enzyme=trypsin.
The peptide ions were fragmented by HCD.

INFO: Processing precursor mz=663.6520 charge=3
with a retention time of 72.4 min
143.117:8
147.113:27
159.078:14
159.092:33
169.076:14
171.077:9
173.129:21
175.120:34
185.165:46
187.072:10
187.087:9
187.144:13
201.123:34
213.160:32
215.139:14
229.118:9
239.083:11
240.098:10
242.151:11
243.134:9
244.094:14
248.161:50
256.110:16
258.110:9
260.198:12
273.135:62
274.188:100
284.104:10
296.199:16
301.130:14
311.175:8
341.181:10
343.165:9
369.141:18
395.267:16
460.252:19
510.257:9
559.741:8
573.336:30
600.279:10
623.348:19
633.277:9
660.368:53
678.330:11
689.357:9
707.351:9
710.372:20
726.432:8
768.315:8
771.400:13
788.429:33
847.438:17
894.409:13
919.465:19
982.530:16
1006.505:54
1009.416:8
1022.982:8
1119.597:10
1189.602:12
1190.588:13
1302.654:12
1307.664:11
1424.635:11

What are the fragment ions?
  147.113 y1 +K
  248.161 y2 +T
  510.257 y4 +FD
  623.348 y5 +L
  710.372 y6 +S
  847.438 y7 +H
  1189.602 y10 +DNL
  1302.654 y11 +I
  301.130 b2 +NW
  707.351 y12-NH3²⁺
  284.104 b2-NH3
  273.135 a2
  343.165 int IDN
  159.092 imm. W

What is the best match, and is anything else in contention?
NWEEQIDNLHSLFDTK
Assignment confidence: firm

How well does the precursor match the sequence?
Computed m/z 663.6498, giving +3.3 ppm error.

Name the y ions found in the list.
y1, y2, y4, y5, y6, y7, y10 and y11.

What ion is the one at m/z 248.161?
Peak m/z 248.161 -> y2: the last 2 residues (TK), charge 1+.